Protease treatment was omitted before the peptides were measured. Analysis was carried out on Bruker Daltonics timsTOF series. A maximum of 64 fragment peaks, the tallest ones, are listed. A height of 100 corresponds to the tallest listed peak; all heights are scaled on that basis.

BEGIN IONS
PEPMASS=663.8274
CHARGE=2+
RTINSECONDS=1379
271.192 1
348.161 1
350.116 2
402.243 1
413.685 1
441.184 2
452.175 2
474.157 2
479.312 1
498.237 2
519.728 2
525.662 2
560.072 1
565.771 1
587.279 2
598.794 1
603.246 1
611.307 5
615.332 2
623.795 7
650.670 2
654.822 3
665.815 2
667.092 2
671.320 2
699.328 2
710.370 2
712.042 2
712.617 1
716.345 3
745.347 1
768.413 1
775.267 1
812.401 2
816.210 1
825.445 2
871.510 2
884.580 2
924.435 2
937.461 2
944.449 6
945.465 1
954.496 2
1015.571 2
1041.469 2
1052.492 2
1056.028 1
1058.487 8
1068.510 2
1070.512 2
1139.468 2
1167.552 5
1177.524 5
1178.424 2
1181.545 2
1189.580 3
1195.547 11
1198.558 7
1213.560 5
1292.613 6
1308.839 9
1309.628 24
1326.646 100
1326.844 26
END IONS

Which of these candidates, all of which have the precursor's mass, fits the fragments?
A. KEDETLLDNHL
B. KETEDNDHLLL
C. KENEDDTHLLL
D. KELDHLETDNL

A = KEDETLLDNHL. Matched b and y ions per candidate: 10 for A, 3 for B, 2 for C and 2 for D.

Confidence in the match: 99%
Interpreted peaks: y4 (498.237); b5 (603.246); y5 (611.307); precursor-H2O(2+) (654.822); b6-NH3 (699.328); b6 (716.345); b7-NH3 (812.401); y7 (825.445); y8-NH3 (937.461); b8 (944.449); b8 M+1 (945.465); y8 (954.496); b9-NH3 (1041.469); y9-NH3 (1052.492); b9 (1058.487); a10 (1167.552); b10-H2O (1177.524); y10-NH3 (1181.545); b10 (1195.547); y10 (1198.558); precursor (1326.646)